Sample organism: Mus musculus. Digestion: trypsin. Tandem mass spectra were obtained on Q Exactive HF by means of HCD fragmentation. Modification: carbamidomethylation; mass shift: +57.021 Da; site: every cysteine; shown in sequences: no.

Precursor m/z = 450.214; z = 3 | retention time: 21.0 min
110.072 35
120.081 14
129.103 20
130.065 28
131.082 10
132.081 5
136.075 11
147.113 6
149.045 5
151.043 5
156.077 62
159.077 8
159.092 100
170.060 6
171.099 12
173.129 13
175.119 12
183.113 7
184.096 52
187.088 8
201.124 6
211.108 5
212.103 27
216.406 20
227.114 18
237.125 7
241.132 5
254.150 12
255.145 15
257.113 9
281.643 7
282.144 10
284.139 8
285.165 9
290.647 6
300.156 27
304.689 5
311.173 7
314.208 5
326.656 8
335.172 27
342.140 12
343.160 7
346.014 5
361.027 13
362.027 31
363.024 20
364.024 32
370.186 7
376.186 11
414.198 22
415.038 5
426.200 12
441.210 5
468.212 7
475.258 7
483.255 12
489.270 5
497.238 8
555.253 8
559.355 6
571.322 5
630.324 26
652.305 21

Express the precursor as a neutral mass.
1347.620 Da [(m/z − 1.00728) × 3].

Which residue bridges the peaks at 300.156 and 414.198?
A gap of 114.042 fits asparagine (N), residue mass 114.043.

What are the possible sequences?
AK[Succinyl]NPWPNVDAH
Match confidence: 0.90

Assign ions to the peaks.
156.077 → y1
227.114 → y2
342.140 → y3
441.210 → y4
555.253 → y5
652.305 → y6
326.656 → y6(2+)
300.156 → b2
414.198 → b3
212.103 → y4-H2O(2+)
282.144 → b2-H2O
311.173 → internal PNV
426.200 → internal PNVD
497.238 → internal PNVDA
110.072 → immonium H
159.092 → immonium W

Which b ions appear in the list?
b2 and b3.

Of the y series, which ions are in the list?
y1, y2, y3, y4, y5 and y6.

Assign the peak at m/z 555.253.
m/z 555.253 corresponds to y5, i.e. the last 5 residues (NVDAH), charge 1+.

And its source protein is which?
Citrate synthase, mitochondrial (Cs, Q9CZU6), residues 394 to 404; number of other genes with the same peptide: 1.